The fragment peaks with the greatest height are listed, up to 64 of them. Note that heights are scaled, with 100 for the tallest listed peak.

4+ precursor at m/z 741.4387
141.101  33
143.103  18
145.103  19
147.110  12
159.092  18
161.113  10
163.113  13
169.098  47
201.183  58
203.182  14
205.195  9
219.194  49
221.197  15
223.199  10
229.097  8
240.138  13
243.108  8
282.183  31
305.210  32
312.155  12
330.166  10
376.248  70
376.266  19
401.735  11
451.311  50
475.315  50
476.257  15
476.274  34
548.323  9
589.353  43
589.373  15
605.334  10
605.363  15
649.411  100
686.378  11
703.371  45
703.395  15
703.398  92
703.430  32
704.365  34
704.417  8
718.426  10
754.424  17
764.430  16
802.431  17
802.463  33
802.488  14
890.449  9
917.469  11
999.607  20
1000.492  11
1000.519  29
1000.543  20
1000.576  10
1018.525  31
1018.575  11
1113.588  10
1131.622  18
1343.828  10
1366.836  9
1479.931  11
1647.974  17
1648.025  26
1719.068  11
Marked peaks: 451.311 (y1 +K(itraq8)) | 649.411 (y3 +PT) | 764.430 (y4 +D) | 1366.836 (y7 +IGK(itraq8)) | 1479.931 (y8 +L) | 1648.025 (y10 +PA) | 1719.068 (y11 +A) | 376.248 (b1 +(itraq8)-A) | 475.315 (b2 +V) | 589.353 (b3 +N) | 703.398 (b4 +N) | 802.463 (b5 +V) | 1018.525 (b7 +N(deam)T) | 1131.622 (b8 +I) | 686.378 (b4-NH3) | 1000.543 (b7-H2O) | 312.155 (internal-N(deam)TI-H2O) | 330.166 (internal-N(deam)TI) | 305.210 (whole tag)
First choice: (itraq8)-AVNNVN(deam)TIIAPALIGK(itraq8)DPTK(itraq8) (confidence 95%)
Elemental formula: C112[13C]21H228N33[15N]3O38 | Error: -12.6 ppm | Explained intensity: 43% | Bond coverage: 14 of 19 | Measured neutral mass: 2961.726 Da

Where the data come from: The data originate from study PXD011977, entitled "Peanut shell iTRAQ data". The specimen is from Arachis hypogaea. Sample details: run type: fraction series; material: shell; extract: high-pH reversed-phase peptide fraction; itraq channels: mixed treatment conditions. The proteins underwent trypsin digestion. Which instrument? TripleTOF 5600.